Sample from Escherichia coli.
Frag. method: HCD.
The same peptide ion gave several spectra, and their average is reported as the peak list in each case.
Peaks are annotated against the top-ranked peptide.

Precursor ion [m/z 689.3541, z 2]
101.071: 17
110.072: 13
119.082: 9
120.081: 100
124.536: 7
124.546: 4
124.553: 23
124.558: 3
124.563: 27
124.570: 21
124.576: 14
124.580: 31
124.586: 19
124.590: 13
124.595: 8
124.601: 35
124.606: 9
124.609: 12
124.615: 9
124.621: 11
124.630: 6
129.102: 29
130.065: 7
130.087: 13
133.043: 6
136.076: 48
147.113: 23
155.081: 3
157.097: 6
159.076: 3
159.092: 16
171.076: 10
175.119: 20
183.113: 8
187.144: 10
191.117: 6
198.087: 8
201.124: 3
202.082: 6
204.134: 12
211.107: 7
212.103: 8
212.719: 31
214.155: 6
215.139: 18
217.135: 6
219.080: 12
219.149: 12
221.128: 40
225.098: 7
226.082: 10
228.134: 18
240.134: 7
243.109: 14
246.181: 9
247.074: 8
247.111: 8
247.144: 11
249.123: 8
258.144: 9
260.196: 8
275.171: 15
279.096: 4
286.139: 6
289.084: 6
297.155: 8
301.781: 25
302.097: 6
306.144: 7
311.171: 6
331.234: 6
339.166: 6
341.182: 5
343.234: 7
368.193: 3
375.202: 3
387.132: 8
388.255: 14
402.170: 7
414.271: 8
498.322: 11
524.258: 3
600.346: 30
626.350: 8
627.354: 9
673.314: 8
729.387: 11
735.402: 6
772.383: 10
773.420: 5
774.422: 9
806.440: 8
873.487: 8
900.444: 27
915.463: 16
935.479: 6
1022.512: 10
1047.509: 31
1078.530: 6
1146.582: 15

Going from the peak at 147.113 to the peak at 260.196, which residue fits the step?
A difference of 113.083 is observed; it matches leucine or isoleucine (L/I), residue mass 113.084.

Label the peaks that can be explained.
147.113: y1 +K, 260.196: y2 +L, 331.234: y3 +A, 735.402: y7, 806.440: y8 +A, 935.479: y9 +E, 1022.512: y10 +S, 243.109: b2 +QN, 129.102: y1-H2O, 130.087: y1-NH3, 225.098: b2-H2O, 226.082: b2-NH3, 339.166: b3-NH3, 101.071: a1, 120.081: imm. F

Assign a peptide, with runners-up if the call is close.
{"QNLSEADFAAALK": "99%"}

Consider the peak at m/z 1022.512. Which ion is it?
Identity of m/z 1022.512: y10 - the last 10 residues (SEADFAAALK), charge 1+.